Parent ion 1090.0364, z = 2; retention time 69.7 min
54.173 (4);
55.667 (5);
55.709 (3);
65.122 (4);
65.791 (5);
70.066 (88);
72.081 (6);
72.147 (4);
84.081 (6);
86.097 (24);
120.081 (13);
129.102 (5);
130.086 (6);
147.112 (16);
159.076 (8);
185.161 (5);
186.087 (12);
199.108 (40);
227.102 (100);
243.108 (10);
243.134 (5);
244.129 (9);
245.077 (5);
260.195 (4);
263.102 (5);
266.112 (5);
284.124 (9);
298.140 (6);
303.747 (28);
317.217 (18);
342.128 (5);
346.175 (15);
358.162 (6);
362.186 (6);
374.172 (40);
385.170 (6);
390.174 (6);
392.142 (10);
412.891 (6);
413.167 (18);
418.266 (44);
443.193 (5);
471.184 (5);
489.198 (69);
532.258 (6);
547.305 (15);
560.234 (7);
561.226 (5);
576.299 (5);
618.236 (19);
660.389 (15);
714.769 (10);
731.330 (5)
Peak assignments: 147.112 y1, 260.195 y2, 317.217 y3, 418.266 y4, 547.305 y5, 660.389 y6, 284.124 b3, 413.167 b4, 560.234 b5, 129.102 y1-H2O, 130.086 y1-NH3, 266.112 b3-H2O, 159.076 a2, 385.170 a4, 298.140 int APE, 358.162 int DEL, 374.172 int PEF, 392.142 int EFD, 489.198 int PEFD, 618.236 int PEFDE, 70.066 Imm-P, 84.081 Imm-K-NH3, 86.097 Imm-L/I, 120.081 Imm-F
Top hit: DAPEFDELATSTEILETGIK (confidence 0.90)
Modified residues: none | Molecular formula: C95H151N21O37 | Monoisotopic mass: 2178.0580 Da | Precursor error: +0.1 ppm | Matched intensity: 58% | Backbone bonds with an ion: 9 of 19 | Organism: Fructobacillus tropaeoli | Measured neutral mass: 2178.058 Da

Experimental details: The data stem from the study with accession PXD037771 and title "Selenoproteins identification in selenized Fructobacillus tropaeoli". The sample was taken from Fructobacillus tropaeoli. Recorded for this sample: strain: CRL 2034; material: cell-free extract; medium: MRSf; time: 24 h growth; extract: size-exclusion chromatography selenium peak fraction, trypsin digest. The peptides result from digestion with trypsin. Instrument: Q Exactive HF, HCD.